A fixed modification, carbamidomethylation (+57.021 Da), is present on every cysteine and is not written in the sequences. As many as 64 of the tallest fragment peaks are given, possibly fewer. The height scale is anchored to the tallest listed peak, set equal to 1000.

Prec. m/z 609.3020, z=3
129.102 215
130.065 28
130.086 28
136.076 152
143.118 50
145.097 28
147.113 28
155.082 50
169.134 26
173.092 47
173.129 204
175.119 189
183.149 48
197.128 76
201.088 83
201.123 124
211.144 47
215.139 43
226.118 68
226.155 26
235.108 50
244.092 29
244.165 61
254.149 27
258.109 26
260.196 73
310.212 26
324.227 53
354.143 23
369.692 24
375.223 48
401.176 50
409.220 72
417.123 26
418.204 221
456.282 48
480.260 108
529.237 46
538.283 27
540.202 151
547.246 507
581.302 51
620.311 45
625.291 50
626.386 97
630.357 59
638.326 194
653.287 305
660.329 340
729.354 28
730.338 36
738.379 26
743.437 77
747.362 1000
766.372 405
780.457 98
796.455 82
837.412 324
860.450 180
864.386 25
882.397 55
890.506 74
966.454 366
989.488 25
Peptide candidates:
  ADTHDLLAEISLENER [99%]
Molecular formula: C76H124N22O30
Theoretical neutral mass: 1824.8854 Da
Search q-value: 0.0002
From protein: Tetratricopeptide SHNi-TPR domain-containing protein (BJF96_g7130, A0A2J8BY16)
Observed mass: 1824.884 Da
Peptide ends: one end was not made by the enzyme
Peak assignments:
  173.092 int(AE-CO)
  173.129 int(IS-CO)
  175.119 y1
  201.088 int(AE)
  201.123 int(IS)
  244.092 int(EN)
  354.143 int(DTH)
  401.176 y3-NH3
  418.204 y3
  529.237 y4-H2O
  540.202 b5
  547.246 y4
  625.291 a6
  653.287 b6
  660.329 y5
  729.354 y6-H2O
  730.338 y6-NH3
  738.379 a7
  747.362 y6
  766.372 b7
  837.412 b8
  860.450 y7
  966.454 b9
  989.488 y8

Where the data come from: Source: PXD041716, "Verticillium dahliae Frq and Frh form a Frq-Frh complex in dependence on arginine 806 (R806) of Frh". Sample organism: Verticillium dahliae JR2. Sample conditions: strain: JR2; material: mycelium; medium: simulated xylem medium; time: 2 days; extract: GFP pull-down eluate. Protease for the digest: trypsin. Measured on Q Exactive HF. Multiply charged fragments may be listed at their singly charged m/z, since the data were charge-deconvoluted.